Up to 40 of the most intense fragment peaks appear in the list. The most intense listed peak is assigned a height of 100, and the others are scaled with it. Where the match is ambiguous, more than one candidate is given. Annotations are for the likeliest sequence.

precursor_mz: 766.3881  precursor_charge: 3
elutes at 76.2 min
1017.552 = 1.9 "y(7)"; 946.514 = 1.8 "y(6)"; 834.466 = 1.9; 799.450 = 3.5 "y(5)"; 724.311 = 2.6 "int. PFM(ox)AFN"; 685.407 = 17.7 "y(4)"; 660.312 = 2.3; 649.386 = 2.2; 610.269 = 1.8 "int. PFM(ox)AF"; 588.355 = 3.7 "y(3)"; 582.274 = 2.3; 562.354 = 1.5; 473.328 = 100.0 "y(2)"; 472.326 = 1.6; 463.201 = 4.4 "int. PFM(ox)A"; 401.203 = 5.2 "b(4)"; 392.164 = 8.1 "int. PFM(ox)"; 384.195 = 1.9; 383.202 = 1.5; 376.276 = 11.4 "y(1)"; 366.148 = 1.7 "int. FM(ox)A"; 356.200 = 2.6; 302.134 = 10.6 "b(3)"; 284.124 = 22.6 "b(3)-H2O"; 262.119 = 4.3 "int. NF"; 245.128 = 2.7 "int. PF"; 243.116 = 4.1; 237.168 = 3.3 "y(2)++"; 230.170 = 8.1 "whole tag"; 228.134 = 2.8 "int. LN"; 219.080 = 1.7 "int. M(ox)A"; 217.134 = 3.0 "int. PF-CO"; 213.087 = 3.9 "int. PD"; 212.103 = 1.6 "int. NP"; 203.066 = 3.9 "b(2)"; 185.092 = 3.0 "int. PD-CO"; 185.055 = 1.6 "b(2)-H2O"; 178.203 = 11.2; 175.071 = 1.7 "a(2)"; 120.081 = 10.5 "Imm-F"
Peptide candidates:
1. DSVVLNFNPFM(ox)AFNPDPK(tmt)	0.95
Chemical formula: C103[13C]4H158N23[15N]O30S
Calculated monoisotopic mass: 2296.1401 Da
Share of listed intensity explained: 88%
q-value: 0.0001
Protein's organism: Mus musculus
Observed mass: 2296.142 Da
Residues whose order the peaks leave open: D1-S2, L5-M11

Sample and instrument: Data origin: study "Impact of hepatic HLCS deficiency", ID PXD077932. Source species: Mus musculus. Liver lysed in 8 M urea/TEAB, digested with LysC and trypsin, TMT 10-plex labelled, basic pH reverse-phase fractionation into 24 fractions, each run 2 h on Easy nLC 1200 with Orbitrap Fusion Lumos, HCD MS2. The sample: run type: fraction series; material: liver; genotype: Hlcs floxed; time: 24 h fasted; tmt mix: eGFP-injected control and iCre-injected Hlcs liver knockout; fraction: 8. Proteolytic enzyme: trypsin. Spectra from Orbitrap Fusion Lumos, fragmentation method HCD.